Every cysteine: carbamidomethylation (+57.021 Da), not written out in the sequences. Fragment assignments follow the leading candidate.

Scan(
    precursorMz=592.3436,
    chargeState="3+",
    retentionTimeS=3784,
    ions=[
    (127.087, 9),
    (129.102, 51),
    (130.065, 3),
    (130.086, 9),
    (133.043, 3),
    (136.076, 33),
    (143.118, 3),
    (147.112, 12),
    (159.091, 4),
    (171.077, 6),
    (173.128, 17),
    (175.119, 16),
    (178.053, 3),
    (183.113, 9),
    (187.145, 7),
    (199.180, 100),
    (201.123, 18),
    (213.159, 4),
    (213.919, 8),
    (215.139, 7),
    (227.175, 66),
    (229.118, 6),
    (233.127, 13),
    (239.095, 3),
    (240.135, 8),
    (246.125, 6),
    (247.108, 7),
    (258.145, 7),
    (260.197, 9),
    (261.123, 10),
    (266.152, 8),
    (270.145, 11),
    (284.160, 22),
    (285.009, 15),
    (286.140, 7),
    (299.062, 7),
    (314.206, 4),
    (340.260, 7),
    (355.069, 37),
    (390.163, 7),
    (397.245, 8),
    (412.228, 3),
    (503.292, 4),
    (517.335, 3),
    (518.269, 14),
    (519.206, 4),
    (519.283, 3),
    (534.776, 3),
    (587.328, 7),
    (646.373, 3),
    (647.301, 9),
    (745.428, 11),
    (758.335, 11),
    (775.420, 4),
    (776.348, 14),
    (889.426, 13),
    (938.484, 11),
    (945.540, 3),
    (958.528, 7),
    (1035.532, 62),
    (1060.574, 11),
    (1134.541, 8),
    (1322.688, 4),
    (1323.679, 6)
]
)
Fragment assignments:
199.18 a2
227.18 b2
1035.53 y8
129.10 y1-H2O
136.08 imm(Y)
201.12 int(IS)
173.13 int(IS-CO)
518.27 y8²⁺
776.35 int(PYEEKE)
233.13 int(PY-CO)
147.11 y1
938.48 y7
261.12 int(PY)
130.09 y1-NH3
260.20 y2
183.11 int(IS-H2O)
647.30 int(PYEEK)
240.14 int(EK-H2O)
258.15 int(EK)
340.26 b3
390.16 int(PYE)
1322.69 y11
314.21 int(IIS)
519.21 int(PYEE)
775.42 y6
517.34 y4
646.37 y5
Possible sequences:
- LLIISTVPYEEKEIK (confidence 99%)
Molecular formula: C83H139N17O25
Precursor error: -2.2 ppm
Matched intensity: 63%
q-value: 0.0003
From protein: RuvB-like helicase (DPMN_053631, A0A9D4CNQ9)
Residues: 353-367
Protein's organism: Dreissena polymorpha
Residues whose order the peaks leave open: S5-V7, K12-E13

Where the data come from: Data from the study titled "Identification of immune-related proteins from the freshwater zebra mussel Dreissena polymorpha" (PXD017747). Biological source: Dreissena polymorpha. The study looks for immune proteins of the zebra mussel Dreissena polymorpha by exposing pooled hemolymph ex vivo for 4 h to the protozoan Cryptosporidium parvum or to RNA poly I:C (a virus mimic), against unexposed controls. Hemocytes and plasma were analysed separately by label-free shotgun proteomics, with five replicates per condition and compartment. The proteins underwent trypsin digestion. Instrument = Q Exactive HF.